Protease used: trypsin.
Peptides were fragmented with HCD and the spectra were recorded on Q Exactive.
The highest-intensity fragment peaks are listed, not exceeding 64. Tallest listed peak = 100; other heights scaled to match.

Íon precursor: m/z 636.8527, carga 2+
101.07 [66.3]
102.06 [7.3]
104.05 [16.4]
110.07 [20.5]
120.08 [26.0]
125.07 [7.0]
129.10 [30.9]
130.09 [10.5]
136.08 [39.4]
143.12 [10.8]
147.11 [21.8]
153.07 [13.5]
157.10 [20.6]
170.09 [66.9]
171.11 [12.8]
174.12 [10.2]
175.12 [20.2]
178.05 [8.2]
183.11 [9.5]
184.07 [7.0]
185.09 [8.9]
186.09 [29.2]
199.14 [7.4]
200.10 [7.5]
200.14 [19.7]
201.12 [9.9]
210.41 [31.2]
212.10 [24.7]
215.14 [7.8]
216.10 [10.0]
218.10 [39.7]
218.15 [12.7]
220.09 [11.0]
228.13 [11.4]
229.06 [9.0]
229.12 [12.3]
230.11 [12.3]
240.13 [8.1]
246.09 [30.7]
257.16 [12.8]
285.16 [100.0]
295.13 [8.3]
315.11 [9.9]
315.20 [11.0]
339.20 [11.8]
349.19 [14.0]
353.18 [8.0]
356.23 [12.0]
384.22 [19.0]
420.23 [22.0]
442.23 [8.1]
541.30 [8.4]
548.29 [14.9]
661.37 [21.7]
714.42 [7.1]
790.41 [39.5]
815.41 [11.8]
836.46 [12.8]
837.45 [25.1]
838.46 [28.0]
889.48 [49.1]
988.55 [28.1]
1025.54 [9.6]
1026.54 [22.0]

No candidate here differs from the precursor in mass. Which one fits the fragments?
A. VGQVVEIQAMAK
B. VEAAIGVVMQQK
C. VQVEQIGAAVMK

It's A: VGQVVEIQAMAK.

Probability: 99%
Assigned peaks:
  101.07 imm(Q)
  102.06 imm(E)
  104.05 imm(M)
  129.10 a2
  130.09 y1-17
  147.11 y1
  157.10 b2
  200.14 y2-18
  201.12 y2-17
  218.15 y2
  257.16 a3
  285.16 b3
  349.19 y3
  356.23 a4
  384.22 b4
  420.23 y4
  442.23 internal-EIQA
  548.29 y5
  661.37 y6
  790.41 y7
  836.46 b8-17
  889.48 y8
  988.55 y9